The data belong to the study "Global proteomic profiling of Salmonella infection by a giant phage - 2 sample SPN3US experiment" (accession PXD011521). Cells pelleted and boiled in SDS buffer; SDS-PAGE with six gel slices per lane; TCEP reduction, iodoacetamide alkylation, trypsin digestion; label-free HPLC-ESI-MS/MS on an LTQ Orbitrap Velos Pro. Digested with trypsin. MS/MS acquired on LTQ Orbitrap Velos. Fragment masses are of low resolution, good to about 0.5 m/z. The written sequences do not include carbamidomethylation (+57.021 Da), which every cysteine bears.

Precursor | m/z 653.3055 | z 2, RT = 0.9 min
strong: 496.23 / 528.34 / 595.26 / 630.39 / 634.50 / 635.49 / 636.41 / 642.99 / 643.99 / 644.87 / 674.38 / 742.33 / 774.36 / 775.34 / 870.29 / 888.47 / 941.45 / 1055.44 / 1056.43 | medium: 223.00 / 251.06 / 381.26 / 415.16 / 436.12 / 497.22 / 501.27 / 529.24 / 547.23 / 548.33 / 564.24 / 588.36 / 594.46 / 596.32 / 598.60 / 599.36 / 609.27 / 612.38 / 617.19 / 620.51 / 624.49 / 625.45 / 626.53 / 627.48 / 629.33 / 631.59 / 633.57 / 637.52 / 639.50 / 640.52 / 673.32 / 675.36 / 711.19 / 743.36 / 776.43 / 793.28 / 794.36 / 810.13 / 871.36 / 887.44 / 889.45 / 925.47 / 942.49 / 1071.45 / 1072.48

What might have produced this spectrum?
SYNAQFVDFSK
Estimated confidence: high, 99%

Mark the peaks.
1055.44 y9, 496.23 y4, 742.33 y6, 870.29 y7, 528.34 y9^2+, 941.45 y8, 595.26 y5, 1056.43 y9 isotope, 743.36 y6 isotope, 564.24 b5, 711.19 b6, 436.12 b4, 223.00 a2, 942.49 y8 isotope, 871.36 y7 isotope, 793.28 b7-NH3, 381.26 y3, 497.22 y4 isotope, 596.32 y5 isotope, 251.06 b2, 794.36 b7-NH3 isotope, 925.47 b8

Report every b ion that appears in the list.
b2, b4, b5, b6 and b8.